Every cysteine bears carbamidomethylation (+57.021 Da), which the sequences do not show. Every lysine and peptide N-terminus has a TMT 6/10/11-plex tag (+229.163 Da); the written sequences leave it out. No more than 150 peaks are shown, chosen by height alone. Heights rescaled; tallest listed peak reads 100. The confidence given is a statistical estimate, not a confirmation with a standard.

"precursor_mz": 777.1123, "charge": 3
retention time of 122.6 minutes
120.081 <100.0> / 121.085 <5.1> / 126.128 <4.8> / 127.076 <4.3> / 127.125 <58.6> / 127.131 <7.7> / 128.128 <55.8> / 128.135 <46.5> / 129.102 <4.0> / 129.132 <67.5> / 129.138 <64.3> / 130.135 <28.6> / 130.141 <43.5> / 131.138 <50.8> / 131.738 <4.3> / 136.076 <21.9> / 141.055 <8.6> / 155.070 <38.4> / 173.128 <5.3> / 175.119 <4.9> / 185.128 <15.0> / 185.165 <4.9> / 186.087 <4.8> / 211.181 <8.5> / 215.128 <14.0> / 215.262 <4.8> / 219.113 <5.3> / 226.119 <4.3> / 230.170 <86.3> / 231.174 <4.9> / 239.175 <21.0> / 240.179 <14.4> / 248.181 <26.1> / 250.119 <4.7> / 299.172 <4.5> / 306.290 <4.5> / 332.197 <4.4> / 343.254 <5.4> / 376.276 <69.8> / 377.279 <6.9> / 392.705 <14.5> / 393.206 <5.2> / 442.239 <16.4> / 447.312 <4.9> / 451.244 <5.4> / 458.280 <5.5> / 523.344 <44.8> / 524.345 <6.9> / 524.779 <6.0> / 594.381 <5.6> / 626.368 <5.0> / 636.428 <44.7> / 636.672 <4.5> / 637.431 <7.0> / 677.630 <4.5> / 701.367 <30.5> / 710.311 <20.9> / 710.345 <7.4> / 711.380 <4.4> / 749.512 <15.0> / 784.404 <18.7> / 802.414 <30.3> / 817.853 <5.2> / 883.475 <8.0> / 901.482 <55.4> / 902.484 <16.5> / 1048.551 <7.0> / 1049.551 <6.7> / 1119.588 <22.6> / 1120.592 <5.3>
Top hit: LDQDTVFALANYILFK
Certainty: secure
Chemical formula: C105[13C]8H175N21[15N]2O29; Calculated mass: 2328.3135 Da; Intensity explained: 79%; Observed mass: 2328.315 Da
Peaks accounted for: y1 (376.28) | y2 (523.34) | y3 (636.43) | y4 (749.51) | b1 (343.25) | b2 (458.28) | b4 (701.37) | b5 (802.41) | b6 (901.48) | b7 (1048.55) | b8 (1119.59) | b5-H2O (784.40) | b6-H2O (883.48) | int. AL (185.13) | int. AN (186.09) | int. FA (219.11) | int. LAN (299.17) | int. FAL (332.20) | imm. F (120.08) | imm. Y (136.08) | whole tag (230.17) | tag reporter (126.13) | tag reporter (127.13) | tag reporter (127.13) | tag reporter (128.13) | tag reporter (128.14) | tag reporter (129.13) | tag reporter (129.14) | tag reporter (130.14) | tag reporter (130.14) | tag reporter (131.14) | imm. F 13C (121.09) | whole tag 13C (231.17) | y1 13C (377.28) | y2 13C (524.35) | y3 13C (637.43) | b6 13C (902.48) | b7 13C (1049.55) | b8 13C (1120.59)

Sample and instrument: Sample organism: Mus musculus. Mice were colonized from birth with the minimal microbiota Oligo-MM with or without Extibacter muris and fed a low-fat or high-fat diet for eight weeks. Liver proteomes were measured by TMT-labelled untargeted proteomics to assess the effect of E. muris colonization. Sample details: material: liver. Protease for the digest: trypsin. Measurements were performed with Q Exactive HF as the instrument.